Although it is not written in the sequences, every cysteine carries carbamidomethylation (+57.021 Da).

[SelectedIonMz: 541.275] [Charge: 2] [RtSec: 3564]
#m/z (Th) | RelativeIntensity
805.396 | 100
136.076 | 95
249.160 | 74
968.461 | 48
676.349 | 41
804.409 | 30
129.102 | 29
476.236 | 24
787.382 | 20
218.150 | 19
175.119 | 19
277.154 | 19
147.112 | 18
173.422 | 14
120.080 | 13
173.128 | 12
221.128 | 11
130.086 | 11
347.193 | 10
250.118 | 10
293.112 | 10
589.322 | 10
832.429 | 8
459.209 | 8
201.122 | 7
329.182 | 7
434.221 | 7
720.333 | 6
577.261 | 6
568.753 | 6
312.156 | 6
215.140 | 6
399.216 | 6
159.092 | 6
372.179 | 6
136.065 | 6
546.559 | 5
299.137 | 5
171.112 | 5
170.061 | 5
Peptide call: IYESIEEAK
Reliability: confident, 99%
Other candidates: none close
Modifications: none
Elemental formula: C48H76N10O18
Theoretical neutral mass: 1080.5339 Da
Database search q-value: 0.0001
Source protein: Rho-associated protein kinase 2 (ROCK2, O75116)
Species: Homo sapiens
Measured neutral mass: 1080.535 Da
Residues the ladder does not order: none
Fragment matches: y1 (147.112) | y2 (218.150) | y3 (347.193) | y4 (476.236) | y5 (589.322) | y6 (676.349) | y7 (805.396) | y8 (968.461) | b2 (277.154) | y1-H2O (129.102) | y1-NH3 (130.086) | y2-NH3 (201.122) | y3-H2O (329.182) | y4-NH3 (459.209) | y7-H2O (787.382) | a2 (249.160) | internal YE (293.112) | internal IEE (372.179) | imm(Y) (136.076)

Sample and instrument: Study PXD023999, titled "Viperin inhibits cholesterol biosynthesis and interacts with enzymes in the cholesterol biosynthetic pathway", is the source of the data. Source species: Homo sapiens. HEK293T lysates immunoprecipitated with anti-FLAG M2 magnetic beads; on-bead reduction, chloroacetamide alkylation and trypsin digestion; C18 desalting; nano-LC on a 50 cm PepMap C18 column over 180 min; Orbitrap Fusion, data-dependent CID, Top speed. The sample: strain: HEK293T; material: cells; genotype: 3x-FLAG-viperin overexpression; treatment: anti-FLAG pull-down; extract: anti-FLAG immunoprecipitation. Digestion of the proteins employed trypsin. Measured on Orbitrap Fusion (HCD).